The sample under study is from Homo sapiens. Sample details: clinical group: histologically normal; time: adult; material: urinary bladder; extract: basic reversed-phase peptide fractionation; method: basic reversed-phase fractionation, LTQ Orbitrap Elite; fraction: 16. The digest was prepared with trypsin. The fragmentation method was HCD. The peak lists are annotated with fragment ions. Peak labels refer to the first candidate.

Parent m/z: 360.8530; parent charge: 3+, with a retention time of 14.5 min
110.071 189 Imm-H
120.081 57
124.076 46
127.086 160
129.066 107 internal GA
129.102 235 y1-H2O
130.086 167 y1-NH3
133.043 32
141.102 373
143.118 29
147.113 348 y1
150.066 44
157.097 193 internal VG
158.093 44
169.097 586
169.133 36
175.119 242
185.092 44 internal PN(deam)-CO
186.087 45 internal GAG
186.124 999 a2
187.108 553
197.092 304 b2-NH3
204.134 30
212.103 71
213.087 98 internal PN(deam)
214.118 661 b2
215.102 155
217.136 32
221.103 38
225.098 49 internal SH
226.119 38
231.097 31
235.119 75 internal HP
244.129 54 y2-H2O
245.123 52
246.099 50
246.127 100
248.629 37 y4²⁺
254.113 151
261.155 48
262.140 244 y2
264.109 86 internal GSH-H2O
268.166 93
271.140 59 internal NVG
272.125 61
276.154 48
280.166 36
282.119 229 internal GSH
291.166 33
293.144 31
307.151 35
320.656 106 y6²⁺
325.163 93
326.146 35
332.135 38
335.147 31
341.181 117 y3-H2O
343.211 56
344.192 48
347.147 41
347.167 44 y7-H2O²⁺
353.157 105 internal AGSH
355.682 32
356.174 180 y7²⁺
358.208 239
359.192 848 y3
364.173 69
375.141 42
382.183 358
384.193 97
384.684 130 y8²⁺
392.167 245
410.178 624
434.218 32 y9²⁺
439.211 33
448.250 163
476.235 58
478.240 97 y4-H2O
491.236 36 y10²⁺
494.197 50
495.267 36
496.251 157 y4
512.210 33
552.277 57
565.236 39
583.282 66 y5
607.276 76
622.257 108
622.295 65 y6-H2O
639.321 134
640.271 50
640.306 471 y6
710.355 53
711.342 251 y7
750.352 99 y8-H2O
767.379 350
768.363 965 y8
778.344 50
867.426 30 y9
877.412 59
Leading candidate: VNVGAGSHPN(deam)K
Estimated confidence: confident
Monoisotopic mass: 1079.5360 Da
Precursor mass error: +1.1 ppm
Explained intensity: 54%
Cleavages seen: 10 of 10
Protein's organism: Homo sapiens
Precursor neutral mass: 1079.537 Da
Order taken from the database: none